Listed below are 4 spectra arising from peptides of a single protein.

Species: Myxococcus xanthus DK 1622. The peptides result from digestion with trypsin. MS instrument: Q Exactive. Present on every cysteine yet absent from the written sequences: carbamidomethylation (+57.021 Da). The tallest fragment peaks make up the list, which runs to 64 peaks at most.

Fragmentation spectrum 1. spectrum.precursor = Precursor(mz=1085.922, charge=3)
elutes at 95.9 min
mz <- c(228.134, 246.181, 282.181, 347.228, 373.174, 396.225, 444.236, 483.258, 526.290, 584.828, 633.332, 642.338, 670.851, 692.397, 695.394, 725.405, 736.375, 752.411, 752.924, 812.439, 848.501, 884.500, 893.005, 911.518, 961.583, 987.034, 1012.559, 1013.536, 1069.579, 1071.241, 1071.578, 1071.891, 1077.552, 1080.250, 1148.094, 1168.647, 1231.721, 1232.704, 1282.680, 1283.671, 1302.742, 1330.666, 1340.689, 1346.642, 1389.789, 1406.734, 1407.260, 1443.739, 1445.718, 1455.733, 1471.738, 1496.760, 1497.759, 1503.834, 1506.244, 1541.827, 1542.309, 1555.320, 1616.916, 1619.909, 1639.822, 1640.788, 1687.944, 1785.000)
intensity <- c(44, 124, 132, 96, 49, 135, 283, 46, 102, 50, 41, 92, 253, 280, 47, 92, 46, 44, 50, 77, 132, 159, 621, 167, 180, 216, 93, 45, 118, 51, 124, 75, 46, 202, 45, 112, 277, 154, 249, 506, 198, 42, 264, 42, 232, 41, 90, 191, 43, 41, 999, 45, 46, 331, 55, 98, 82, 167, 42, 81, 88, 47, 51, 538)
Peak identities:
  246.181 y(2)+
  347.228 y(3)+
  692.397 y(6)+
  848.501 y(7)+
  961.583 y(8)+
  1231.721 y(11)+
  1302.742 y(12)+
  1389.789 y(13)+
  695.394 y(13)++
  1503.834 y(14)+
  752.411 y(14)++
  1616.916 y(15)+
  1687.944 y(16)+
  1785.000 y(17)+
  893.005 y(17)++
  987.034 y(19)++
  1406.734 y(28)++
  444.236 b(3)+
  725.405 b(6)+
  812.439 b(7)+
  911.518 b(8)+
  1012.559 b(9)+
  1069.579 b(10)+
  1168.647 b(11)+
  584.828 b(11)++
  1283.671 b(12)+
  642.338 b(12)++
  1340.689 b(13)+
  670.851 b(13)++
  1471.738 b(14)+
  736.375 b(14)++
  1639.822 b(16)+
  1148.094 b(23)++
  1282.680 b(25)++
  1555.320 b(30)++
  884.500 y(17)-NH3++
  526.290 b(10)-H2O++
  633.332 b(12)-H2O++
  1496.760 b(29)-H2O++
  1443.739 a(14)+
  1080.250 prec-NH3+++
  228.134 int. LN
  282.181 int. PAL
  373.174 int. TGVD
  396.225 int. PALN
  483.258 int. PALNS
Assignment: TWRPALSVTGVDGMPALNSAGNVLRPFTTVK (confidence 0.90)

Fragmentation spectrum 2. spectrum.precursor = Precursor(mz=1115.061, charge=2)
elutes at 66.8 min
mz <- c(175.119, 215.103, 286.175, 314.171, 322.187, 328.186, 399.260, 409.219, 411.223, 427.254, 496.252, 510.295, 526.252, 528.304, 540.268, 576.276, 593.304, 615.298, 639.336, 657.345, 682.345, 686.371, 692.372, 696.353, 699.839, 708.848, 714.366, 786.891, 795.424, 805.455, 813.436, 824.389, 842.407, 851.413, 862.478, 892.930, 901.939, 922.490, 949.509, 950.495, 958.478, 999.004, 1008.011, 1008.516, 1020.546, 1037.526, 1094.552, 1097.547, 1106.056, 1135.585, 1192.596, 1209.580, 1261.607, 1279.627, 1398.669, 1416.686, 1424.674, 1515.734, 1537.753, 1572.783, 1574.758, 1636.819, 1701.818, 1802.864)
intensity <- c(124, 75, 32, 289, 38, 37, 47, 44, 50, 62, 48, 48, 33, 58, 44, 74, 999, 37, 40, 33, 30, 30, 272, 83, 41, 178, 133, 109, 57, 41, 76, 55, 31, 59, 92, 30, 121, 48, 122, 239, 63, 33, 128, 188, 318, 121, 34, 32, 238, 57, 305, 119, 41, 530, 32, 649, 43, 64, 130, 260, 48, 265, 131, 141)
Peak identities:
  175.119 y(1)+
  322.187 y(2)+
  409.219 y(3)+
  496.252 y(4)+
  593.304 y(5)+
  692.372 y(6)+
  805.455 y(7)+
  862.478 y(8)+
  949.509 y(9)+
  1020.546 y(10)+
  1192.596 y(12)+
  1279.627 y(13)+
  1416.686 y(14)+
  708.848 y(14)++
  1572.783 y(16)+
  786.891 y(16)++
  1701.818 y(17)+
  851.413 y(17)++
  1802.864 y(18)+
  901.939 y(18)++
  958.478 y(19)++
  1008.011 y(20)++
  215.103 b(2)+
  314.171 b(3)+
  427.254 b(4)+
  528.304 b(5)+
  657.345 b(6)+
  714.366 b(7)+
  813.436 b(8)+
  950.495 b(9)+
  1037.526 b(10)+
  1094.552 b(11)+
  1209.580 b(12)+
  1424.674 b(15)+
  1537.753 b(16)+
  1636.819 b(17)+
  576.276 y(5)-NH3+
  1261.607 y(13)-H2O+
  1398.669 y(14)-H2O+
  699.839 y(14)-H2O++
  842.407 y(17)-H2O++
  892.930 y(18)-H2O++
  999.004 y(20)-H2O++
  510.295 b(5)-H2O+
  639.336 b(6)-H2O+
  696.353 b(7)-H2O+
  795.424 b(8)-H2O+
  286.175 a(3)+
  399.260 a(4)+
  686.371 a(7)+
  1106.056 prec-H2O++
  328.186 int. DVL
  1008.516 y(20)++ M+1
Assignment: VDVLTEGVHSGDASGIVPSSFR (confidence 0.99)

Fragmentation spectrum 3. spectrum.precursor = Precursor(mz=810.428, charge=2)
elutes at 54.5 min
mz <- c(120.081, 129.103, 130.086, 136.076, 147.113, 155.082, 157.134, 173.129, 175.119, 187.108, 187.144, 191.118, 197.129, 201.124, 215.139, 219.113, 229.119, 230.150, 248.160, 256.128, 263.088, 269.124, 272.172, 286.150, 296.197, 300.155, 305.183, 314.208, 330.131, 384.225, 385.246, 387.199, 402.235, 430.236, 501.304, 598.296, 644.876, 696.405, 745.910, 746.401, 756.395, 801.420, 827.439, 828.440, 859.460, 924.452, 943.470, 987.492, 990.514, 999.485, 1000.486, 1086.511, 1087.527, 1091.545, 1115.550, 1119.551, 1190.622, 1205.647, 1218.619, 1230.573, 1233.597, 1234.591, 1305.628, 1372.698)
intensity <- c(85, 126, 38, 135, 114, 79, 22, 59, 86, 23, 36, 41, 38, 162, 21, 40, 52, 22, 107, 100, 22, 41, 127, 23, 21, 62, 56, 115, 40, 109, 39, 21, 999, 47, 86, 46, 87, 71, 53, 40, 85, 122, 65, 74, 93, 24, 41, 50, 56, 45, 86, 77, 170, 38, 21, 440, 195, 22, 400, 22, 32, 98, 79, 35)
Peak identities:
  147.113 y(1)+
  248.160 y(2)+
  305.183 y(3)+
  402.235 y(4)+
  501.304 y(5)+
  924.452 y(8)+
  745.910 y(13)++
  286.150 b(2)+
  387.199 b(3)+
  696.405 b(6)+
  859.460 b(7)+
  430.236 b(7)++
  990.514 b(8)+
  1119.551 b(9)+
  1218.619 b(10)+
  1372.698 b(12)+
  129.103 y(1)-H2O+
  130.086 y(1)-NH3+
  230.150 y(2)-H2O+
  384.225 y(4)-H2O+
  269.124 b(2)-NH3+
  1190.622 a(10)+
  801.420 prec-H2O++
  155.082 int. PG
  197.129 int. PV
  201.124 int. EV-CO
  229.119 int. EV
  256.128 int. PGT
  136.076 Imm-Y
Assignment: ERTPVIYMEVPGTK (confidence 0.99)

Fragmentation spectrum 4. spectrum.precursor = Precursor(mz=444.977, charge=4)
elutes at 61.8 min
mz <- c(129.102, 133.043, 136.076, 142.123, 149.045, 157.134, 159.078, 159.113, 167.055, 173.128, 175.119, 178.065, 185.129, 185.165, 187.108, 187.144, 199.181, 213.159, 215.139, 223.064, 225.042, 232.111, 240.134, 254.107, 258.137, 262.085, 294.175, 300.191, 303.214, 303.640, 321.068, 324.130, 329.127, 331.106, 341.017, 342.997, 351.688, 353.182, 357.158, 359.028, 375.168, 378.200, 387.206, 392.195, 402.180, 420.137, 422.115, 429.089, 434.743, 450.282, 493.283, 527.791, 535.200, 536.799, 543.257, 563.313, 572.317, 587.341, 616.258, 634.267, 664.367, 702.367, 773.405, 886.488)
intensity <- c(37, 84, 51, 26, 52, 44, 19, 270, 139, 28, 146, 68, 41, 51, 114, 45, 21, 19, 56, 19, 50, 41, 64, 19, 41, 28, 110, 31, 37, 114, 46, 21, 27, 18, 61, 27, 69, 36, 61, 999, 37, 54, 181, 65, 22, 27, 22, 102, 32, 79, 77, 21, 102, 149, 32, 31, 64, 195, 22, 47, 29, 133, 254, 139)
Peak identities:
  175.119 y(1)+
  303.214 y(2)+
  450.282 y(3)+
  587.341 y(4)+
  294.175 y(4)++
  702.367 y(5)+
  351.688 y(5)++
  773.405 y(6)+
  387.206 y(6)++
  886.488 y(7)+
  493.283 y(8)++
  536.799 y(9)++
  572.317 y(10)++
  215.139 b(2)+
  375.168 b(3)+
  535.200 b(4)+
  634.267 b(5)+
  378.200 y(6)-H2O++
  434.743 y(7)-H2O++
  527.791 y(9)-H2O++
  563.313 y(10)-H2O++
  357.158 b(3)-H2O+
  616.258 b(5)-H2O+
  187.144 a(2)+
  157.134 int. IA-CO
  159.078 int. AS
  159.113 int. SV-CO
  185.129 int. IA
  185.165 int. VI-CO
  187.108 int. SV
  213.159 int. VI
  262.085 int. TC
  300.191 int. SVI
  321.068 int. CC
  324.130 int. ADH
  420.137 int. CCV
  422.115 int. TCC
  133.043 Imm-C(cam)
Assignment: LTCCVASVIADHFKR (confidence 0.99)

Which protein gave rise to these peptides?
Peptidase, M20 (Glutamate carboxypeptidase) family (MXAN_0543, Q1DEW1).

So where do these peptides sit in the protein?
ERTPVIYMEVPGTK (130-143), VDVLTEGVHSGDASGIVPSSFR (272-293), TWRPALSVTGVDGMPALNSAGNVLRPFTTVK (363-393), LTCCVASVIADHFKR (512-526).

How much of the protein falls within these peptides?
Covered residues: 82/526 (16%).